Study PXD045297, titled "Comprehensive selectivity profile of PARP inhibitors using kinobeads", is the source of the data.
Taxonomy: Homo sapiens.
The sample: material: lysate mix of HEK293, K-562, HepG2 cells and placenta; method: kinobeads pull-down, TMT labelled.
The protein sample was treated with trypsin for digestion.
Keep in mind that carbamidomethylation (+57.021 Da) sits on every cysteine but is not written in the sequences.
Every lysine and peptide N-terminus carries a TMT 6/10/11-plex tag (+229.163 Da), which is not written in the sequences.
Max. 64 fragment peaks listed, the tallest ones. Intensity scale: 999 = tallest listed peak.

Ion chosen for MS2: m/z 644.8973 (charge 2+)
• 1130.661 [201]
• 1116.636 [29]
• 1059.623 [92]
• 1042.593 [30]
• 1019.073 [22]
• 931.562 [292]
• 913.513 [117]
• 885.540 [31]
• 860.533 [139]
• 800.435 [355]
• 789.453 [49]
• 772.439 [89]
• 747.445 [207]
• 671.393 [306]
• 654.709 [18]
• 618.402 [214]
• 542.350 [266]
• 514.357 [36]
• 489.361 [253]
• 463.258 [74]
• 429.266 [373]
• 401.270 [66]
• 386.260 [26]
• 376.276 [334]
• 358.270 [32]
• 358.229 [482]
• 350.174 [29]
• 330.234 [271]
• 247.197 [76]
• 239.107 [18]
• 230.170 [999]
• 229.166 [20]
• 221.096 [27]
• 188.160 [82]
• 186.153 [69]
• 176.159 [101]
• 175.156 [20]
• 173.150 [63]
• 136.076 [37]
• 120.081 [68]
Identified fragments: 376.276 [y1 +K]; 489.361 [y2 +L]; 618.402 [y3 +E]; 747.445 [y4 +E]; 860.533 [y5 +L]; 931.562 [y6 +A]; 358.229 [b1 +Q]; 429.266 [b2 +A]; 542.350 [b3 +L]; 671.393 [b4 +E]; 800.435 [b5 +E]; 913.513 [b6 +L]; 330.234 [a1]; 401.270 [a2]; 514.357 [a3]; 772.439 [a5]; 230.170 [whole tag]
Leading candidate: QALEELK (prob. 0.50); or QALEEIK (prob. 0.50)
Measured neutral mass: 1287.780 Da